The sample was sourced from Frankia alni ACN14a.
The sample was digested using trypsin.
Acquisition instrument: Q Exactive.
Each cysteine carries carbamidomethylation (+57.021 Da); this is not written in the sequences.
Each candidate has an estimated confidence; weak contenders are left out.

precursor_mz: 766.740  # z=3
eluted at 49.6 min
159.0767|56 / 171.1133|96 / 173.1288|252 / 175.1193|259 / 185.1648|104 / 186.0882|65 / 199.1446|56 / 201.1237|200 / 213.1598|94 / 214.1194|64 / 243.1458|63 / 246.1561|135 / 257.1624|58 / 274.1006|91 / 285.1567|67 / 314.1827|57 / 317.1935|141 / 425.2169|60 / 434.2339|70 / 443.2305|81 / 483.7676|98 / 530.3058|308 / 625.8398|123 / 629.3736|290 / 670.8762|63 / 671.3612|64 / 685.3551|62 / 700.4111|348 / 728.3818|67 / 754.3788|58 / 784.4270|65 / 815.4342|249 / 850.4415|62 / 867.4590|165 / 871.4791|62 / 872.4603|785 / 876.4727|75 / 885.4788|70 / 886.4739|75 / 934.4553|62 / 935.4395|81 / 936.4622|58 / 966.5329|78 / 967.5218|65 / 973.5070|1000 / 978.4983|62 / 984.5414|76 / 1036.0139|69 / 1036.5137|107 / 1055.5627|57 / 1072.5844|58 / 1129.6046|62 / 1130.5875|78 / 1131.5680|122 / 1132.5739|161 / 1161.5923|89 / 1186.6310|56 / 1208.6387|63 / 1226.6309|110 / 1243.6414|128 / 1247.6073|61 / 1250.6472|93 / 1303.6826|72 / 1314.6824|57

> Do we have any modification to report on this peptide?
Modifications to report: none.

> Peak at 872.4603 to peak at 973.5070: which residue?
Measured gap 101.0467 versus residue mass 101.0477: a match to threonine (T).

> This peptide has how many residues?
The peptide has 25 residues.

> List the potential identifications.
{"IGINTGEVTVAGGGVTGDAVNVAAR": "very high, 99%"}

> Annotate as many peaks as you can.
175.1193: y1; 246.1561: y2; 317.1935: y3; 530.3058: y5; 629.3736: y6; 700.4111: y7; 815.4342: y8; 872.4603: y9; 973.5070: y10; 1072.5844: y11; 1129.6046: y12; 1186.6310: y13; 1243.6414: y14; 1314.6824: y15; 171.1133: b2; 685.3551: b7; 784.4270: b8; 885.4788: b9; 984.5414: b10; 1055.5627: b11; 1226.6309: b14; 867.4590: b9-H2O; 966.5329: b10-H2O; 967.5218: b10-NH3; 1208.6387: b14-H2O; 159.0767: int(TG); 173.1288: int(VT-CO); 186.0882: int(AGG); 201.1237: int(VT); 214.1194: int(VN); 285.1567: int(GIN)

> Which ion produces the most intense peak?
m/z 973.5070 is labelled y10, which refers to the last 10 residues (TGDAVNVAAR), charge 1+.